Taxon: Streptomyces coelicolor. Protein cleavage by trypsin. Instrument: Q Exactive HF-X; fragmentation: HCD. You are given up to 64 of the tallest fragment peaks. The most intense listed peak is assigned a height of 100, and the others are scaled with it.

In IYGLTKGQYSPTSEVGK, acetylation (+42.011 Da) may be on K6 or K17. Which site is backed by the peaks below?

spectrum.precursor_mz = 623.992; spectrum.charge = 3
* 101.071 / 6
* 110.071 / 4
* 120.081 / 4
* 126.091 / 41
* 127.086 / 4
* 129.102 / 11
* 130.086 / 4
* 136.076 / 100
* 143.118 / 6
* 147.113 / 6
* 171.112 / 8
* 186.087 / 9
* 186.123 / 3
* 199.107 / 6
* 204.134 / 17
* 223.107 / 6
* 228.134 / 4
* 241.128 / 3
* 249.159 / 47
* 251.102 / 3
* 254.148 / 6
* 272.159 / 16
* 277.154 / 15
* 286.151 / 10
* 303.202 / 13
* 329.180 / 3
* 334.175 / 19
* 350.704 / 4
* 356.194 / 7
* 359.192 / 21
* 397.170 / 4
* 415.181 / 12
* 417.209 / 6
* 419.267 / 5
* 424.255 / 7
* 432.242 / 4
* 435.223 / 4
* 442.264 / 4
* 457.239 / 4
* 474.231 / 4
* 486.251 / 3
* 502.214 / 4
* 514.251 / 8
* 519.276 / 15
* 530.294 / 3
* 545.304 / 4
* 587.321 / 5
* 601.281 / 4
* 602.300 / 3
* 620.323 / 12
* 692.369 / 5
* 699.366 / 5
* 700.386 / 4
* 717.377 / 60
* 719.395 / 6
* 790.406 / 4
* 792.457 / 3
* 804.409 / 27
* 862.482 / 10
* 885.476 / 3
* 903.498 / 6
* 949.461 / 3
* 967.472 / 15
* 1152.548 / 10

The modified site is K6, giving IYGLTK(+42.01)GQYSPTSEVGK. What is seen for y2 at 204.134, y7++ at 359.192 and y7 at 717.377 fits K6 and does not fit K17.

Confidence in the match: 0.98
Peaks accounted for: 101.07 -> Imm-Q | 126.09 -> Imm-K(ac)-NH3 | 129.10 -> y1-H2O | 130.09 -> y1-NH3 | 136.08 -> Imm-Y | 143.12 -> Imm-K(ac) | 147.11 -> y1 | 171.11 -> internal GL | 186.09 -> internal GQ | 186.12 -> y2-H2O | 199.11 -> internal PT | 204.13 -> y2 | 223.11 -> internal YS-CO | 228.13 -> internal K(+42.01)G | 249.16 -> a2 | 251.10 -> internal YS | 254.15 -> internal TK(+42.01)-H2O | 272.16 -> internal TK(+42.01) | 277.15 -> b2 | 303.20 -> y3 | 329.18 -> internal TK(+42.01)G | 334.18 -> b3 | 350.70 -> b6-H2O++ | 356.19 -> internal K(+42.01)GQ | 359.19 -> y7++ | 415.18 -> internal PTSE | 432.24 -> y4 | 435.22 -> internal YGLT | 442.26 -> internal GLTK(+42.01) | 457.24 -> internal TK(+42.01)GQ | 514.25 -> internal PTSEV | 519.28 -> y5 | 530.29 -> b5-H2O | 620.32 -> y6 | 699.37 -> y7-H2O | 717.38 -> y7 | 804.41 -> y8 | 885.48 -> b8-H2O | 903.50 -> b8 | 949.46 -> y9-H2O | 967.47 -> y9 | 1152.55 -> y11